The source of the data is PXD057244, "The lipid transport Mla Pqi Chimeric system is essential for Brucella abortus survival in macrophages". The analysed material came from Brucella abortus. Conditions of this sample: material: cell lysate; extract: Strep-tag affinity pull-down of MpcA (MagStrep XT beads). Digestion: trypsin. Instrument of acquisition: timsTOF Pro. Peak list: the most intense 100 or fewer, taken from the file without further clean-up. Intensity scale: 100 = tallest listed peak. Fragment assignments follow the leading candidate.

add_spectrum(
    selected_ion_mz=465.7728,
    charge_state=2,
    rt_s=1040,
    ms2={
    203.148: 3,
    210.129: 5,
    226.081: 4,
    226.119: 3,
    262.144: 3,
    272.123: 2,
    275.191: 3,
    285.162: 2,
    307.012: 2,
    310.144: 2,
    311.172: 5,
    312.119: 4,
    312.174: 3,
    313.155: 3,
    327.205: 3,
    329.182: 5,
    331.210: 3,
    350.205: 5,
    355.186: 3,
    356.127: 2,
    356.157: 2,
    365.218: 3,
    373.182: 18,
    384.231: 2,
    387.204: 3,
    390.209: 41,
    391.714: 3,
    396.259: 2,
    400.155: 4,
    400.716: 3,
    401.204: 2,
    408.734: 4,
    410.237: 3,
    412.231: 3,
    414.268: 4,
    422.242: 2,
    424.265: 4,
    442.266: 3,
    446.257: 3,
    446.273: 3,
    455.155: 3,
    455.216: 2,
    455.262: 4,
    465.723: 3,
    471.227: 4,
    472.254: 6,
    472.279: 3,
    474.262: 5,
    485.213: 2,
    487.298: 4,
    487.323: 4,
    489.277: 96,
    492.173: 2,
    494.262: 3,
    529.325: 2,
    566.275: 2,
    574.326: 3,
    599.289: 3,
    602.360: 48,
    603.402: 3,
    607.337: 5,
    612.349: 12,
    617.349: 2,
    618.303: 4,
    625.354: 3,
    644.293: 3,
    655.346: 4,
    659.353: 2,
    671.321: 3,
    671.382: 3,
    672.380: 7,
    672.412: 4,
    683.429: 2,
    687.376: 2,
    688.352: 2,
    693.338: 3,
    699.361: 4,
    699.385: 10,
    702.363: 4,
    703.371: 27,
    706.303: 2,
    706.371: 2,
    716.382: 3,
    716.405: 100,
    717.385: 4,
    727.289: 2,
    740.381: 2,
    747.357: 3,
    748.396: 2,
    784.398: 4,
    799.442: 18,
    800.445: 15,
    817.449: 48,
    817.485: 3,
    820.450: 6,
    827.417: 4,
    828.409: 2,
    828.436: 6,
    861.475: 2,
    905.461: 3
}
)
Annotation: 311.17 = b3-H2O, 329.18 = b3, 373.18 = y3-NH3, 390.21 = y3, 400.72 = y7-NH3²⁺, 414.27 = a4, 442.27 = b4, 455.26 = NIVQ internal, 472.25 = y4-NH3, 489.28 = y4, 602.36 = y5, 716.41 = y6, 799.44 = y7-H2O, 800.45 = y7-H2O+i, 817.45 = y7
Interpretation: LTNIVQSR
P(correct): 99%
Alternatives: nothing close
Formula: C39H71N13O13; Precursor error: +1.7 ppm; Share of listed intensity explained: 58%; Bonds covered: 5 of 7; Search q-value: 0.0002; Protein match: Lipoprotein, hypothetical (BruAb1_1027, Q57DA7); Position in protein: 89-96; Protein's organism: Brucella abortus; Neutral mass: 929.531 Da